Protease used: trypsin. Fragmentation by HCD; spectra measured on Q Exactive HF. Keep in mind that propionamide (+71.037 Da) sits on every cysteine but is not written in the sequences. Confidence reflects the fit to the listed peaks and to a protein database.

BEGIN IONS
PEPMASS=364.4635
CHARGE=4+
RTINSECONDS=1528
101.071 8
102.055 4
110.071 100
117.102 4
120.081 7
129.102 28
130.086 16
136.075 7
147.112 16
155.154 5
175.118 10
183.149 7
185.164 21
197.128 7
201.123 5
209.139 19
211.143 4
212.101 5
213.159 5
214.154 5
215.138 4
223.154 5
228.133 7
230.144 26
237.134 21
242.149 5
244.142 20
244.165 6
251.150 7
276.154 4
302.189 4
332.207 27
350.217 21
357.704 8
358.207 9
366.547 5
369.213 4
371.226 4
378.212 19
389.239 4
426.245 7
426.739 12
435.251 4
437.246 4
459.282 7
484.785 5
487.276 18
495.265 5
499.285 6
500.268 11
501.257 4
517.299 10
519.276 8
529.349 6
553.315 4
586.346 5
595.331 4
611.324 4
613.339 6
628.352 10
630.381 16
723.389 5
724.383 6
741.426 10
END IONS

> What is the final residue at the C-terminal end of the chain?
K (lysine).

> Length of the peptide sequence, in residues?
Peptide length = 12 residues.

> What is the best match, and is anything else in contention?
HVLHVQLNRPNK - 99%

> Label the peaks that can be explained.
110.071 = immonium H, 129.102 = y1-H2O, 332.207 = b3-H2O, 350.217 = b3, 237.134 = b2, 185.164 = VL-CO internal, 244.142 = b4²⁺, 209.139 = a2, 487.276 = b4, 130.086 = y1-NH3, 147.112 = y1, 426.739 = y7-NH3²⁺, 741.426 = y6, 628.352 = y5, 358.207 = y3, 101.071 = immonium Q, 357.704 = b6²⁺, 228.133 = VQ internal, 459.282 = a4, 251.150 = LH internal, 242.149 = QL internal, 484.785 = y8²⁺, 223.154 = LH-CO internal, 366.547 = b9³⁺, 213.159 = VL internal, 214.154 = QL-CO internal, 586.346 = b5, 212.101 = PN internal, 553.315 = y9²⁺, 369.213 = y9³⁺, 611.324 = y5-NH3, 371.226 = y6²⁺, 435.251 = y7²⁺

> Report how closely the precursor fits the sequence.
That is an error of -1.2 ppm, since the calculated m/z is 364.4639.